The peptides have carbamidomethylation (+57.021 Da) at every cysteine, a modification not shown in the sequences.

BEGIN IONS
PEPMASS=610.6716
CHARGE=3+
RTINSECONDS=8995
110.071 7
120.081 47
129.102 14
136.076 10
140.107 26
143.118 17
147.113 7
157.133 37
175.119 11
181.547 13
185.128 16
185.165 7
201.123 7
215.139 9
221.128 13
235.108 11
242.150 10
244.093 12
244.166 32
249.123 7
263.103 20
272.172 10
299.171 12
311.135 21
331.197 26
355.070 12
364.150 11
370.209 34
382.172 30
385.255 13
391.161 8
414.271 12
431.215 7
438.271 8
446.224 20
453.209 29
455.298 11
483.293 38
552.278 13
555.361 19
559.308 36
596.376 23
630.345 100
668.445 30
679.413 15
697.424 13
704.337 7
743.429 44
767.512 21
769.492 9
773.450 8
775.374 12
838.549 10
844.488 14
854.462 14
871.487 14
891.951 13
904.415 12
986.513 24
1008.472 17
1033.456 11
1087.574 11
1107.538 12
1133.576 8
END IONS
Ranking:
- AGGK(+56.03)ILTFDQLALDSPK	favoured, 75%
Neutral mass: 1828.993 Da
Assignments:
ion	m/z
Imm-F	120.081
y1-H2O	129.102
y1	147.113
int. LA-CO	157.133
int. LA	185.128
int. LT	215.139
int. TF-CO	221.128
int. FD-CO	235.108
b5 2+	242.150
int. DQ	244.093
y2	244.166
int. TF	249.123
int. FD	263.103
int. GGK(+56.03)	299.171
y3	331.197
int. TFD	364.150
b4	370.209
int. FDQ	391.161
y4	446.224
a5	455.298
b5	483.293
y5	559.308
b6	596.376
y6	630.345
b7-H2O	679.413
b7	697.424
y7	743.429
b8	844.488
y8-NH3	854.462
y8	871.487
y9	986.513
b10	1087.574
y10	1133.576

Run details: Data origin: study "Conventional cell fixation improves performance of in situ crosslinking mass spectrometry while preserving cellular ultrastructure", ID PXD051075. Species in the dataset: Escherichia coli and Homo sapiens. Recorded for this sample: strain: A549; material: cells; treatment: no fixation; dose: 1 mM labeling reagent; time: 30 min labeling; medium: Ham's F-12K with 10% FBS. Proteolysis: trypsin. MS2 spectra: HCD, acquired on Orbitrap Eclipse.